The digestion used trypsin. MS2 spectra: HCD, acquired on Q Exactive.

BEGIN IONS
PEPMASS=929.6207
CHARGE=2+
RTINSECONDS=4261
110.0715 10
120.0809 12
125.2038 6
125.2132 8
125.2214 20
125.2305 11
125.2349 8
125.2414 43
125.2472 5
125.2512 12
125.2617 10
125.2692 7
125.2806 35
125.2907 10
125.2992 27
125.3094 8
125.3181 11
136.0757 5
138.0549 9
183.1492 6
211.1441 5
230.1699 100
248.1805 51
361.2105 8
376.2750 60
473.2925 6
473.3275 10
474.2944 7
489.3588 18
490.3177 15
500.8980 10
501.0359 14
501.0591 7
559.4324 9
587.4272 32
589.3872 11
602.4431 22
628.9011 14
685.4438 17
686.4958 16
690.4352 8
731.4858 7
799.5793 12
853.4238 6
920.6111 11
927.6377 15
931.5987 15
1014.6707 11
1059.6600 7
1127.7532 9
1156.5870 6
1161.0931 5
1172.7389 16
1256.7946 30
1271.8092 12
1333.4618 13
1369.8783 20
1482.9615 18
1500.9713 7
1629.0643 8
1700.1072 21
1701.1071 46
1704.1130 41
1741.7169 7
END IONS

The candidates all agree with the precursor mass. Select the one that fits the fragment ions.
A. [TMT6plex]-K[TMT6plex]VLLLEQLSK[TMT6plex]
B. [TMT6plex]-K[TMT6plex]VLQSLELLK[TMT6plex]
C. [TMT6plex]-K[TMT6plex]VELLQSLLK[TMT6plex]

Option B. b and y ions matched: 8 for A, 19 for B and 12 for C.

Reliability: 0.99
Peaks accounted for:
230.1699,whole tag
376.2750,y1
489.3588,y2
559.4324,a1
587.4272,b1
602.4431,y3
628.9011,b7^2
685.4438,b8^2
686.4958,b2
731.4858,y4
799.5793,b3
920.6111,p-18^2
927.6377,b4
931.5987,y6
1014.6707,b5
1059.6600,y7
1127.7532,b6
1172.7389,y8
1256.7946,b7
1271.8092,y9
1369.8783,b8
1482.9615,b9